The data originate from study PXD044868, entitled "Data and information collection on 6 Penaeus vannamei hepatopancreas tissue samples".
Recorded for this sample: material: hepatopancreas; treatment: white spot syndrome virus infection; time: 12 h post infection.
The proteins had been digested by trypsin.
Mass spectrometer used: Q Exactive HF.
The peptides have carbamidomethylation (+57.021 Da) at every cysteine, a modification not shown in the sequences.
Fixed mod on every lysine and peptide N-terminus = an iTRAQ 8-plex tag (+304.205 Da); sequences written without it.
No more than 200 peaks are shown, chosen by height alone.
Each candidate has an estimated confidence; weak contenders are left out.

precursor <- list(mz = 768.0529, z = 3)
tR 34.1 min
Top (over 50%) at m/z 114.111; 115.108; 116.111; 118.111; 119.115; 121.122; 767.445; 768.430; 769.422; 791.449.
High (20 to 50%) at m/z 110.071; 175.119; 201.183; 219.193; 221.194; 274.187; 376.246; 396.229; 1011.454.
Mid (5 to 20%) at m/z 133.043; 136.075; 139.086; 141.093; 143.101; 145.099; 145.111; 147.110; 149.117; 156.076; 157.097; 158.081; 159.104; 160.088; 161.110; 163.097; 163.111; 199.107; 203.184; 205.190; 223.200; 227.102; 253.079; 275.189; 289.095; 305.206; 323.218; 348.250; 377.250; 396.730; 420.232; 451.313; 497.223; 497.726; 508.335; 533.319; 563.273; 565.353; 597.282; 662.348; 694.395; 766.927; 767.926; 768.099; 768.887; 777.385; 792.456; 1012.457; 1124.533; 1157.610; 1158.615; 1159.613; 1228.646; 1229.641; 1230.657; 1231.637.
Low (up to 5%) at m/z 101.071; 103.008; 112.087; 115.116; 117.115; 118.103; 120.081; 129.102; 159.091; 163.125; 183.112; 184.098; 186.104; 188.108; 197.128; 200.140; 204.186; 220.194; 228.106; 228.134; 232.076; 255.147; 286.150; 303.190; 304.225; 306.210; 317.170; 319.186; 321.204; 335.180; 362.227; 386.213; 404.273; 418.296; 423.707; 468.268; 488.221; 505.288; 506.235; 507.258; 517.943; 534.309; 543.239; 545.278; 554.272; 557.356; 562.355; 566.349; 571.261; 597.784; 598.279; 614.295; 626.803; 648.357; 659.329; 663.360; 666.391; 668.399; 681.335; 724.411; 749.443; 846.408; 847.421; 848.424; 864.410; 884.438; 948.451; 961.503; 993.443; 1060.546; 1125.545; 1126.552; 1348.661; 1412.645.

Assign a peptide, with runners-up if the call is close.
DIEDSM[+15.9949]ICAGVPEGGK - 0.99

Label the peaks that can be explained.
114.11	reporter ion
115.11	reporter ion
115.12	reporter ion
116.11	reporter ion
117.12	reporter ion
118.10	reporter ion
118.11	reporter ion
119.12	reporter ion
121.12	reporter ion
133.04	imm(C(cam))
228.13	int AGV
289.10	int CAG
396.23	y5 2+
396.73	y5 2+ isotope
420.23	b1
451.31	y1
508.34	y2
533.32	b2
565.35	y3
662.35	b3
694.40	y4
777.39	b4
791.45	y5
792.46	y5 isotope
846.41	b5-H2O
864.41	b5
993.44	b6-H2O
1011.45	b6
1012.46	b6 isotope
1124.53	b7
1125.55	b7 isotope
1126.55	b7 2nd isotope

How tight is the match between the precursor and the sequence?
Expected m/z 768.0553; deviation -3.2 ppm.